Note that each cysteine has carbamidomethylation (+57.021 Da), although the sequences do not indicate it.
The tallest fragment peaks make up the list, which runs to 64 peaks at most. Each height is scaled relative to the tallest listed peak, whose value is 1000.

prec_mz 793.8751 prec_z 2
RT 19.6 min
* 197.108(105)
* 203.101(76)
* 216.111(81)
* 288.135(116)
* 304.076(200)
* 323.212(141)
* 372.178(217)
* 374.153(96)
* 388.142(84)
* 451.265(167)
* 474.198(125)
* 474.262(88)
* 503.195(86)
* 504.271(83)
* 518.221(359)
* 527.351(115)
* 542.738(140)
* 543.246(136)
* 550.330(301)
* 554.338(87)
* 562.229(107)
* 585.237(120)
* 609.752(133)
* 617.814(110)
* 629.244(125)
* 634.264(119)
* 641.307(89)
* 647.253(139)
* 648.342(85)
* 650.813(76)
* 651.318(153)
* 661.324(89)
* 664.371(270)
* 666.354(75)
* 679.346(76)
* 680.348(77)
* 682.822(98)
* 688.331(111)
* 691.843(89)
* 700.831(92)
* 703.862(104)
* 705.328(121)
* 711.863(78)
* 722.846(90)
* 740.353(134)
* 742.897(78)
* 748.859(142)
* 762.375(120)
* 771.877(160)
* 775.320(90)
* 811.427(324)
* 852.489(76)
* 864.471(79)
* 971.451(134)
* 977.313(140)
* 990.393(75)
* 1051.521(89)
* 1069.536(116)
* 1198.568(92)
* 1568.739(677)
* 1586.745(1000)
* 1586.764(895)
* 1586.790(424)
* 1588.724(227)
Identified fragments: 288.135: b2 | 451.265: y3 | 518.221: b4 | 550.330: y4 | 629.244: b5-18 | 641.307: y10-18(2+) | 647.253: b5 | 664.371: y5 | 691.843: y11-18(2+) | 700.831: y11(2+) | 811.427: y6 | 1051.521: y8-18 | 1069.536: y8 | 1198.568: y9 | 1586.745: precursor
Proposed sequence: WTTEEEFNVLYR
Estimated probability: 0.99
Modified residues: none
Chemical formula: C73H103N17O23
Monoisotopic mass: 1585.7413 Da
Precursor error: -3.5 ppm
Intensity explained: 32%
Bond coverage: 9 of 11
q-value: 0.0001
Protein's organism: Saccharomyces cerevisiae

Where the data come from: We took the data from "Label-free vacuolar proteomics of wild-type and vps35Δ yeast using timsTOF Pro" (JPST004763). The origin of the sample is Saccharomyces cerevisiae. Peptides were produced with trypsin as the protease. Instrument of acquisition: timsTOF Pro.